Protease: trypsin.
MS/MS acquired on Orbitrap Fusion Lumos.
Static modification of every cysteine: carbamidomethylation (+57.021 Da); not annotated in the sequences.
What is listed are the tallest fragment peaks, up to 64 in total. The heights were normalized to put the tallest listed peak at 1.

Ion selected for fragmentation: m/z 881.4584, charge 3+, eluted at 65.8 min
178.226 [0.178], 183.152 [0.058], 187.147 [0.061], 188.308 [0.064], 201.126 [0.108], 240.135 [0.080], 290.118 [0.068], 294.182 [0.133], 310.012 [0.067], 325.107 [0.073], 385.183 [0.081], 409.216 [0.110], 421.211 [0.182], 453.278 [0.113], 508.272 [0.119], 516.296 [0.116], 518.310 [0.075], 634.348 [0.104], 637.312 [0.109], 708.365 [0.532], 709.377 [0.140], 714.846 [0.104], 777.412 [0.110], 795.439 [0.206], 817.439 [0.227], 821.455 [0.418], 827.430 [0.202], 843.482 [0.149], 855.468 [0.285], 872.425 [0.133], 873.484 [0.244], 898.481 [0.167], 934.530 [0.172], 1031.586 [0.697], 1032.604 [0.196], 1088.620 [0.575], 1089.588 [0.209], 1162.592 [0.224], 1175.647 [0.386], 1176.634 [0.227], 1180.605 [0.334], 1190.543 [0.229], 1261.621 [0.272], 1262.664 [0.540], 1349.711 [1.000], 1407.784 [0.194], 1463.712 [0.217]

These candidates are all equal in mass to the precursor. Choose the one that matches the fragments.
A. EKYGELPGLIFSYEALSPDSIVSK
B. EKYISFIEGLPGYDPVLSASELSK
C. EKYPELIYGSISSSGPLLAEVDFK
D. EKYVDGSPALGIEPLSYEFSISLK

The answer is C. Series b and y, matched ions: 2 for A, 3 for B, 16 for C and 1 for D.

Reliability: 0.99
Annotated peaks: y13 (1349.711); y9 (1031.586); y10 (1088.620); y12 (1262.664); y6 (708.365); y7 (821.455); y11 (1175.647); b10 (1180.605); b7-H2O (855.468); b7 (873.484); b10-H2O (1162.592); b3 (421.211); y8 (934.530); y2 (294.182); y4 (508.272); y9 2+ (516.296); internal PELI (453.278); y3 (409.216); y5 (637.312); internal SI (201.126); b2-H2O (240.135)